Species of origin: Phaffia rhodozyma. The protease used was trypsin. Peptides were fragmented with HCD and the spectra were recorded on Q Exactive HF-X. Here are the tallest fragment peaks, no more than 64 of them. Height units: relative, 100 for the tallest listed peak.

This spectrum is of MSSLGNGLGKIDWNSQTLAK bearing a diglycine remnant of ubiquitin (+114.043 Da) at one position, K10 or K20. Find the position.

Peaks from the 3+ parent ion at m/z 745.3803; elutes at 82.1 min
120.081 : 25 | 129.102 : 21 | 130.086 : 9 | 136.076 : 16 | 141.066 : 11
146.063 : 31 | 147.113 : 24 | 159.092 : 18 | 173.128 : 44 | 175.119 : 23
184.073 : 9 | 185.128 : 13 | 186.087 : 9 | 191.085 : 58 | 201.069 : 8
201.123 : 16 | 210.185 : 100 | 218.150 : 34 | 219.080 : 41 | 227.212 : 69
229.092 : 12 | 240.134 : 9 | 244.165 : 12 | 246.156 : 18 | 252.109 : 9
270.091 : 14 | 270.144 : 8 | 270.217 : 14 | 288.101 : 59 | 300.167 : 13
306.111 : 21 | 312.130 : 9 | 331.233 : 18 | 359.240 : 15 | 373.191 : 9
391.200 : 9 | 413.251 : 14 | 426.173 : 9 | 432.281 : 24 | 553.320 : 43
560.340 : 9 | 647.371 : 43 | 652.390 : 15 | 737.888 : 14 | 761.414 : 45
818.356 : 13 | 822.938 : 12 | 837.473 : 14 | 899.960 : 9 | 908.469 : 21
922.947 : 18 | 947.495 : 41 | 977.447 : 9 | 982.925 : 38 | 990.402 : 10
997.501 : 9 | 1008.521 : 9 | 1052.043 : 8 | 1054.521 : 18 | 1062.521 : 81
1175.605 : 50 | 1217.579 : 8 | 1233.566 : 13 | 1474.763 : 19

K10 is the modified position, so the peptide reads MSSLGNGLGK[+114.0429]IDWNSQTLAK. The ion evidence from y6 at 647.371, y9 at 1062.521 and y10 at 1175.605 matches a modified K10 and not a modification on K20.

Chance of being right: 0.99
Peak assignments:
- 129.102: y1-H2O
- 130.086: y1-NH3
- 147.113: y1
- 159.092: immonium W
- 185.128: int. LA
- 191.085: a2
- 201.069: b2-H2O
- 201.123: y2-NH3
- 218.150: y2
- 219.080: b2
- 229.092: int. GNG
- 288.101: b3-H2O
- 300.167: int. GK[+114.0429]
- 306.111: b3
- 331.233: y3
- 413.251: int. LGK[+114.0429]
- 432.281: y4
- 560.340: y5
- 647.371: y6
- 737.888: y12(2+)
- 761.414: y7
- 822.938: y14(2+)
- 899.960: y16-NH3(2+)
- 908.469: y16(2+)
- 947.495: y8
- 1008.521: y18(2+)
- 1052.043: y19(2+)
- 1062.521: y9
- 1175.605: y10
- 1474.763: y12